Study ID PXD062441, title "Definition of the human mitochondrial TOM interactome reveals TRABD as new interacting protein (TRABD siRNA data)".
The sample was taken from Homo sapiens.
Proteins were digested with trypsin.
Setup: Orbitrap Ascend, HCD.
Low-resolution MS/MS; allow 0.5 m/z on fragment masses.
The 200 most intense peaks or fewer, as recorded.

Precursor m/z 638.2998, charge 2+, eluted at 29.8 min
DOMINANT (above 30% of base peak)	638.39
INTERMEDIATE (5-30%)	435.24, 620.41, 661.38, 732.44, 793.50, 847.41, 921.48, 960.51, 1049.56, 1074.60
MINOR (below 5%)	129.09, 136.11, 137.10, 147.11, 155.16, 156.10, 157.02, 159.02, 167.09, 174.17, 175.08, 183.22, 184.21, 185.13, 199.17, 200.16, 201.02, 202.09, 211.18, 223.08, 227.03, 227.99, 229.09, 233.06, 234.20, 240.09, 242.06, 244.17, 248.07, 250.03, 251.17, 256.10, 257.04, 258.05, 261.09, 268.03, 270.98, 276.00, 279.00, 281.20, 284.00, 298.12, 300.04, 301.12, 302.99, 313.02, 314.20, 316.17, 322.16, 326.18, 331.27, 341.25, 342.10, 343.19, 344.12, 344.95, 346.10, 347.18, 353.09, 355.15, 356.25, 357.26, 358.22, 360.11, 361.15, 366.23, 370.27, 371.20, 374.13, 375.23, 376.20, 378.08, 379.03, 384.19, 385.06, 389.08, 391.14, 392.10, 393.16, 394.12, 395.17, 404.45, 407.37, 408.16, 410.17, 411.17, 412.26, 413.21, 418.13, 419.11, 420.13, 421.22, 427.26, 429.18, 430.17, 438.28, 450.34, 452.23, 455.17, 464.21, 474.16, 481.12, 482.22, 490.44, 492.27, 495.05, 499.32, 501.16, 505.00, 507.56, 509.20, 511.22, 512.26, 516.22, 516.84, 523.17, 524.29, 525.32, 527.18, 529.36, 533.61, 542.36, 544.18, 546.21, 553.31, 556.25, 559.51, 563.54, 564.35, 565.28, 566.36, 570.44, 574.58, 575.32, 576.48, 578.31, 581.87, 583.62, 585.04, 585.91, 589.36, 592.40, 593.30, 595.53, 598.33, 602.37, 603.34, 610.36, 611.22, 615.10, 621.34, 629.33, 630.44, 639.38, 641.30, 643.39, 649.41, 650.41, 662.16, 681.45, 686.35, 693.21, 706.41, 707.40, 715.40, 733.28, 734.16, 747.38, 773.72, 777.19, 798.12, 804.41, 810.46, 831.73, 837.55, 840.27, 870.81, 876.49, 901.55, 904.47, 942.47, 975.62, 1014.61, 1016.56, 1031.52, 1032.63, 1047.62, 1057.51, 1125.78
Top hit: (+57.02)-GSNLDAPEPYR (0.70)
Precursor neutral mass: 1274.585 Da
Peak labels:
y1 175.08
y3 435.24
y4 564.35
y5 661.38
y6 732.44
y7 847.41
y8 960.51
y9 1074.60
b2 202.09
b3 316.17
b4 429.18
b5 544.18
y5-H2O 643.39
y6-NH3 715.40
y8-H2O 942.47
y9-NH3 1057.51
b3-H2O 298.12
b6-NH3 598.33
a2 174.17
Y immonium 136.11
y4 isotope 565.28
y6 isotope 733.28